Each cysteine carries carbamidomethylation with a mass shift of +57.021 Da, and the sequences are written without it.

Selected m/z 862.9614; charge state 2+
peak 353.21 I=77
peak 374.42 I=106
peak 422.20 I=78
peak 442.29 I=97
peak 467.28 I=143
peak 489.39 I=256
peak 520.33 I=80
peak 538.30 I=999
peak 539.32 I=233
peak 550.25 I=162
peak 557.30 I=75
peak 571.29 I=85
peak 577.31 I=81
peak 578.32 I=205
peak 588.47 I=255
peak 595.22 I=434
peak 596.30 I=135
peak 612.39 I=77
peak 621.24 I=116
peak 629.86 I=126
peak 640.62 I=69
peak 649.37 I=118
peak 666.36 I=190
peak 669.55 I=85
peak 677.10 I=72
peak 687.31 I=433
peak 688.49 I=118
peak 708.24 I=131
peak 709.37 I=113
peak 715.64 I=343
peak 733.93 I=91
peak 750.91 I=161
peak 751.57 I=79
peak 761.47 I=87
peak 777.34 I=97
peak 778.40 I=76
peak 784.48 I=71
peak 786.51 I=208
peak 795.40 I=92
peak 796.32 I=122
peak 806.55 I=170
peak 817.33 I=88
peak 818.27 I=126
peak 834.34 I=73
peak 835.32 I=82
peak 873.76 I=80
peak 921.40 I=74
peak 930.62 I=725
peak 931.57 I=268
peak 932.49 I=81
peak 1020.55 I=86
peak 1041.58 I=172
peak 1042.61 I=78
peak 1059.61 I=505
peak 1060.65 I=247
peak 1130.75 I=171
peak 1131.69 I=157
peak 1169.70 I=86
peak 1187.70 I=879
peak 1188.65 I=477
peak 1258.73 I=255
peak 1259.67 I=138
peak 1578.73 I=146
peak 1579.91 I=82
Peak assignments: y3 +KVK (374.42), y4 +D (489.39), y5 +V (588.47), y7 +VV (786.51), y9 +GS (930.62), y10 +E (1059.61), y11 +A (1130.75), y12 +G (1187.70), y13 +A (1258.73), y13(2+) (629.86), y15(2+) +GN (715.64), y16(2+) +A (750.91), b4 (353.21), b5 +N (467.28), b6 +A (538.30), b7 +G (595.22), b8 +A (666.36), b9 +E (795.40), b17 (1578.73), y5-17 (571.29), y6-18 (669.55), y10-18 (1041.58), y12-18 (1169.70), b6-18 (520.33), b7-18 (577.31), b7-17 (578.32), b8-17 (649.37), b9-18 (777.34), b10-18 (834.34), b10-17 (835.32), b11-18 (921.40), b12-18 (1020.55), y6 or y14(2+) (687.31), b6 iso1 (539.32), b7 iso1 (596.30), y9 iso1 (931.57), y10 iso1 (1060.65), y12 iso1 (1188.65), y13 iso1 (1259.67), b17 iso1 (1579.91)
Candidate: (-17.03)-QIAGNAGAEGSVVVDKVK, very strong, 99%
Mods: cyclisation to pyroglutamate on the N-terminus
Formula: C74H125N21O26
Calculated monoisotopic mass: 1723.9105 Da
Error: -1.3 ppm
Backbone bonds with an ion: 13 of 17
Neutral mass: 1723.908 Da
Residues whose order the peaks leave open: Q1-I2, G10-S11, K16-V17

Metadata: The protease here was trypsin. Source instrument: LTQ Orbitrap XL ETD. Fragment masses are of low resolution, good to about 0.5 m/z.